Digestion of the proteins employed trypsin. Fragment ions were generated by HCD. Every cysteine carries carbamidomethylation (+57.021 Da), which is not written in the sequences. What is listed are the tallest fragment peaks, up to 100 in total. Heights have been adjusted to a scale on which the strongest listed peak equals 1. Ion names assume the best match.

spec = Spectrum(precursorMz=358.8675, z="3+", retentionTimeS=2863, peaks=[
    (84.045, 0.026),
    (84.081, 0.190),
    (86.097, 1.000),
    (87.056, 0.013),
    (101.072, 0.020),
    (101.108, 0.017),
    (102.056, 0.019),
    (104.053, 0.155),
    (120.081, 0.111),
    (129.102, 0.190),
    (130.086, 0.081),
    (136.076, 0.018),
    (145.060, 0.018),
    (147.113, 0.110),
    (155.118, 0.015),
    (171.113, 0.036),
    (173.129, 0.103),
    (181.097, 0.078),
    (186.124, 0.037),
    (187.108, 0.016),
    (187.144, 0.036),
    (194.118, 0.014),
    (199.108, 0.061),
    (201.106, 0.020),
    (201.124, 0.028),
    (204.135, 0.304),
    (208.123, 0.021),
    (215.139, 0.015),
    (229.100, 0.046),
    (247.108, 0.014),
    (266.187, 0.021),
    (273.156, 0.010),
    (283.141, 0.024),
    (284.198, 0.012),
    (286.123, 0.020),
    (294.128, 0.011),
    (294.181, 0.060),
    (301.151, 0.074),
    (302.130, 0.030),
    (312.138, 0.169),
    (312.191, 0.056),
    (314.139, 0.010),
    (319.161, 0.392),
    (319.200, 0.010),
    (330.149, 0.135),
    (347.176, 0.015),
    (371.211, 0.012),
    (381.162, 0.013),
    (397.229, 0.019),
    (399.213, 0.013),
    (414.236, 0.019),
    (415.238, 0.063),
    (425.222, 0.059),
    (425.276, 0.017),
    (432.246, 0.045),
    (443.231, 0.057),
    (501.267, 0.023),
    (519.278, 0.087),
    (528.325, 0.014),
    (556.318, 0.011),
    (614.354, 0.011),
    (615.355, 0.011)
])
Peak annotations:
* 147.113 = y1 +K
* 204.135 = y2 +G
* 319.161 = y3 +N(deam)
* 432.246 = y4 +I
* 519.278 = y5 +S
* 229.100 = b2 +MP
* 330.149 = b3 +T
* 443.231 = b4 +I
* 556.318 = b5 +L
* 129.102 = y1-H2O
* 130.086 = y1-NH3
* 186.124 = y2-H2O
* 187.108 = y2-NH3
* 301.151 = y3-H2O
* 414.236 = y4-H2O
* 501.267 = y5-H2O
* 614.354 = y6-H2O
* 415.238 = y8-NH3 2+
* 312.138 = b3-H2O
* 425.222 = b4-H2O
* 201.106 = a2
* 528.325 = a5
* 171.113 = int. PT-CO
* 173.129 = int. LS-CO
* 181.097 = int. PT-H2O
* 187.144 = int. TI-CO
* 199.108 = int. PT
* 201.124 = int. LS
* 215.139 = int. TI
* 294.181 = int. PTI-H2O
* 312.191 = int. PTI
* 425.276 = int. PTIL
* 84.081 = imm K-NH3
* 86.097 = imm L/I
* 101.108 = imm K
* 104.053 = imm M
Suggested sequence: MPTILSIN(deam)GK
Assignment confidence: secure, 99%
Calculated mass: 1073.5791 Da; Mass error: +1.5 ppm; Bond coverage: 8 of 9; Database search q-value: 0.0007; Residues whose order the peaks leave open: M1-P2